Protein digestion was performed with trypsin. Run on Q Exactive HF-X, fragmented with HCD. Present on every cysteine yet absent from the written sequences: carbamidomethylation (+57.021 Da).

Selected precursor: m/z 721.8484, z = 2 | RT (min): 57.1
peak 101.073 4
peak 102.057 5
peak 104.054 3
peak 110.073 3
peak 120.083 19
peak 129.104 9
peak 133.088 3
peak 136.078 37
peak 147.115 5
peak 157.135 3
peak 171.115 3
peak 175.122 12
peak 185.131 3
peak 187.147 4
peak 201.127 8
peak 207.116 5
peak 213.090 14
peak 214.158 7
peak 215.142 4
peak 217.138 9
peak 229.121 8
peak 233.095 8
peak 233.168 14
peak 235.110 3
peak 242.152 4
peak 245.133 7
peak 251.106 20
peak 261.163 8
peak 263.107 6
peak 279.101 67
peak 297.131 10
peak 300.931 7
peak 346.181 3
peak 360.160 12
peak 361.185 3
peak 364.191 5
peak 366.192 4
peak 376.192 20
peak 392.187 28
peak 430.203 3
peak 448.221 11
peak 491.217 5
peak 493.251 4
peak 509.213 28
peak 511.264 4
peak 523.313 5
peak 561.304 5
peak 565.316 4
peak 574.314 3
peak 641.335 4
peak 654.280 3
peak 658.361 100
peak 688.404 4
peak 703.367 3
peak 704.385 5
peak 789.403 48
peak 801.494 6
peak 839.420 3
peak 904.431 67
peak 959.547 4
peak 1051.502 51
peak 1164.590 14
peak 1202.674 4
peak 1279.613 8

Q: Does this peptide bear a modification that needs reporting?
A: No modification to report.

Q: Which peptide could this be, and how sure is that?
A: YDLFDMPISGER
Conf.: confident, 99%
Not ruled out: none found

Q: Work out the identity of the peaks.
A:
ion	m/z
imm. E	102.057
imm. M	104.054
imm. F	120.083
imm. Y	136.078
y1+	175.122
internal IS	201.127
internal DL	229.121
internal LF-CO	233.168
internal FD-CO	235.110
a2+	251.106
internal LF	261.163
internal FD	263.107
b2+	279.101
y3+	361.185
a3+	364.191
internal DLF	376.192
b3+	392.187
y4+	448.221
internal DLFD	491.217
y5+	561.304
y6-NH3+	641.335
b5+	654.280
y6+	658.361
y7+	789.403
y8+	904.431
y9+	1051.502
y10+	1164.590
y11+	1279.613

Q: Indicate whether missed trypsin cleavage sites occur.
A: No.

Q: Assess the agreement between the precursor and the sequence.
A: The m/z calculates to 721.8347, so the error is +19.0 ppm.

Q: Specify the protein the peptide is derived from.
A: U32 family peptidase (MX635_02365, A0AAW8RAI0, Carnobacterium divergens), residues 204 to 215 (not unique: other genes encoding it, 1).